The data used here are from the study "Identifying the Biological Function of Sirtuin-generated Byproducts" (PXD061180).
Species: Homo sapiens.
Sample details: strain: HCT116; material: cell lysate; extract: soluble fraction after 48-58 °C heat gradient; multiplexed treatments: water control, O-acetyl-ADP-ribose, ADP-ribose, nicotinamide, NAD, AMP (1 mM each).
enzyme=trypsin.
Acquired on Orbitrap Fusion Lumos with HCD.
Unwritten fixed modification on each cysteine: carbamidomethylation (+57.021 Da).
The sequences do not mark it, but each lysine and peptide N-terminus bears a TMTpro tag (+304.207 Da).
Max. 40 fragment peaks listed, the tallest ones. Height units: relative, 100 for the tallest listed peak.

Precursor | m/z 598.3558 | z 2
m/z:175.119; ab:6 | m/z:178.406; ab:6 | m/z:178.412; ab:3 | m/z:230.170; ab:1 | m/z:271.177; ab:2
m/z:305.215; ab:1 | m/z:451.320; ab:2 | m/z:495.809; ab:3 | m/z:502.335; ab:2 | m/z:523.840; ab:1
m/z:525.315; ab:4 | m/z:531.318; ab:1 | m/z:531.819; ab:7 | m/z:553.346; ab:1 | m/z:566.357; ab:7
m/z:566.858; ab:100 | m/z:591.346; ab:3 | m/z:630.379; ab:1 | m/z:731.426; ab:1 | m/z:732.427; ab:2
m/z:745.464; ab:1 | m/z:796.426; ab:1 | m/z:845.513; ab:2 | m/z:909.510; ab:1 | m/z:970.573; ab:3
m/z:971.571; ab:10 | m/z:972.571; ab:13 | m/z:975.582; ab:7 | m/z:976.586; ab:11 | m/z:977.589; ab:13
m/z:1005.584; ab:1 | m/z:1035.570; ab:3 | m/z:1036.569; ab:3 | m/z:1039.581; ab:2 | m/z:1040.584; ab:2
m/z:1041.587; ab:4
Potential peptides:
1. M(ox)LETILR [very likely]
PTMs: oxidation on M1
Calculated monoisotopic mass: 1194.6967 Da
Error: +0.3 ppm
Bond coverage: 2 of 6
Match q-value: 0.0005
Peaks accounted for:
175.12,y1
271.18,y2-17
305.22,tag ion
502.34,y4
566.36,prec-64(2+)
630.38,b3-64
731.43,b4-64